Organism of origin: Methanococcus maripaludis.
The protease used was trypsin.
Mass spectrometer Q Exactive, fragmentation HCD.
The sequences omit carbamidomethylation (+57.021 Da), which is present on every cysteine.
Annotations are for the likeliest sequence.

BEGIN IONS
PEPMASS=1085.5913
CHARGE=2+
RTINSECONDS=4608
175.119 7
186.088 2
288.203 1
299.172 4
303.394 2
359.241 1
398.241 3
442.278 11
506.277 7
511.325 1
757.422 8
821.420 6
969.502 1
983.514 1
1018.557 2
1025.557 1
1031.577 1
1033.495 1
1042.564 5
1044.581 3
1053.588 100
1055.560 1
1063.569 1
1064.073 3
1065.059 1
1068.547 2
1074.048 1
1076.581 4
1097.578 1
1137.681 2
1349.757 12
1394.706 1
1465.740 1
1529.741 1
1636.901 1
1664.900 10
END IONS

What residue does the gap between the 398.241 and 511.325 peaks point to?
Peak-to-peak difference 113.084; matches leucine or isoleucine (L/I), residue mass 113.084.

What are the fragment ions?
175.119 → y1
186.088 → b2
288.203 → y2
299.172 → b3
359.241 → y3
398.241 → b4
442.278 → y4-CH4SO
506.277 → y4
511.325 → b5
757.422 → y7-CH4SO
821.420 → y7
969.502 → y9-CH4SO
1033.495 → y9
1053.588 → precursor-CH4SO 2+
1076.581 → precursor-H2O 2+
1137.681 → b11
1349.757 → b13
1529.741 → y14-NH3
1636.901 → a16
1664.900 → b16

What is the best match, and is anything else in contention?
{"GQLVILAATNRPDSIDM[+15.9949]ALR": 0.99}